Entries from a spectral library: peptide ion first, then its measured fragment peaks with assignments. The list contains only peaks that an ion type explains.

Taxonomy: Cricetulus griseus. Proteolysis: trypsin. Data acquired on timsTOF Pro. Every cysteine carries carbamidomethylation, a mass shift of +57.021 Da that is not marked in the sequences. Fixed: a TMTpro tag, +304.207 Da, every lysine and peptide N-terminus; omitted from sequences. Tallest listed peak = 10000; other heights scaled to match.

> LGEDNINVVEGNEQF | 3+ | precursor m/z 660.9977
	120.082,7412 immonium F
	166.085,2118 y1
	283.103,470 internal EGN-H2O
	301.116,234 internal EGN
	305.214,312 tag ion
	418.299,1144 b1
	430.157,294 internal EGNE
	475.318,1127 b2
	604.364,1808 b3
	719.386,4136 b4
	805.434,525 a5
	815.411,694 b5-H2O
	833.432,10000 b5
	946.520,1365 b6
	1032.562,467 a7
	1060.557,564 b7
	1159.608,341 b8
Assignment confidence: 99%

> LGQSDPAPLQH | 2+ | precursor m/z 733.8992
	110.072,6839 immonium H
	156.078,8290 y1
	266.123,450 y2-H2O
	339.203,981 internal PLQ
	390.303,334 a1
	397.224,406 y3
	418.300,1304 b1
	475.320,601 b2
	477.252,529 y4-NH3
	494.271,3544 y4
	565.313,294 y5
	575.381,349 a3
	603.376,1357 b3
	645.331,282 y6-NH3
	662.361,2797 y6
	690.413,794 b4
	777.399,264 y7
	787.430,741 b5-H2O
	805.434,10000 b5
	902.491,2382 b6
	945.534,1670 a7
	955.522,645 b7-H2O
	973.525,7186 b7
	1183.659,589 b9
	1466.790,5696 parent
Assignment confidence: 99%

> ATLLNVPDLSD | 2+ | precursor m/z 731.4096
	221.076,532 y2
	311.173,369 internal NVP
	326.170,884 internal PDL
	477.300,1453 b2
	528.229,296 y5-H2O
	546.237,1781 y5
	590.382,3228 b3
	703.467,4150 b4
	789.511,547 a5
	817.509,10000 b5
	916.580,3550 b6
Assignment confidence: 99%